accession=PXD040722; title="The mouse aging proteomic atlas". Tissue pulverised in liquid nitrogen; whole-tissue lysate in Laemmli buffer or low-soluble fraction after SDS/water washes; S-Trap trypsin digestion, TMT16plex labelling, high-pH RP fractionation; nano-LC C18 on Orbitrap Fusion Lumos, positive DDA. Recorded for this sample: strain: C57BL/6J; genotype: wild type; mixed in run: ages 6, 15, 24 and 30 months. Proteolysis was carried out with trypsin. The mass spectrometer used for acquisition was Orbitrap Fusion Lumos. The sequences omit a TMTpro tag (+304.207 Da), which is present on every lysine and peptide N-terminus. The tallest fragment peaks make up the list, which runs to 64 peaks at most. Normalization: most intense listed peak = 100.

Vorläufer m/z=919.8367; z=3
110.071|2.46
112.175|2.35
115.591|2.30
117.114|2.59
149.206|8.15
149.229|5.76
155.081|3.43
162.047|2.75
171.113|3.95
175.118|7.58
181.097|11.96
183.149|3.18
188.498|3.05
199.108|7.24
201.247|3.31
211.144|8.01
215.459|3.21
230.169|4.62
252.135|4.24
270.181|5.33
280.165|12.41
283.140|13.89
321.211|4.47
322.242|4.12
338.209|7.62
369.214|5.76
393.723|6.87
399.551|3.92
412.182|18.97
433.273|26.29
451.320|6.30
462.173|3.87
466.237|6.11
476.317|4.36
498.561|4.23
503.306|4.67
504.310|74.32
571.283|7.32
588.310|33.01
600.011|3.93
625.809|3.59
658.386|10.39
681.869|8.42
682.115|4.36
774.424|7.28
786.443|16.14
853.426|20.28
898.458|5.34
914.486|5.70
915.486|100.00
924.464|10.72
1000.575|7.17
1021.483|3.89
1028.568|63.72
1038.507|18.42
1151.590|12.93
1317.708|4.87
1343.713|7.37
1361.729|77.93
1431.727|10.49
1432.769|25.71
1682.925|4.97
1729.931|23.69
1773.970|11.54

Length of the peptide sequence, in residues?
23 residues long.

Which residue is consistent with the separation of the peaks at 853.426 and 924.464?
The difference is 71.038, which corresponds to alanine (A), residue mass 71.037.

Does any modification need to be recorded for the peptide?
Modifications to report: none.

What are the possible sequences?
1. QAPGQELPTVAPILNAHQPSTQR - 0.99

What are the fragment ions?
110.071: Imm-H, 155.081: internal-PG, 171.113: internal-VA, 175.118: y1, 181.097: internal-PT-H2O, 183.149: internal-LP-CO, 199.108: internal-PT, 211.144: internal-LP, 283.140: internal-PGQ, 369.214: internal-PTVA, 412.182: internal-PGQE, 433.273: b1, 476.317: a2, 504.310: b2, 571.283: y5-NH3, 588.310: y5, 658.386: b4, 786.443: b5, 853.426: y7, 898.458: b6-NH3, 915.486: b6, 924.464: y8, 1000.575: a7, 1021.483: y9-NH3, 1028.568: b7, 1038.507: y9, 1151.590: y10, 1343.713: y12-H2O, 1361.729: y12, 1432.769: y13, 1729.931: y16

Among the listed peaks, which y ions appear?
y1, y5, y7, y8, y9, y10, y12, y13 and y16.

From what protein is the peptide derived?
Integrin alpha-7 (Itga7, Q61738), residues 649 to 671.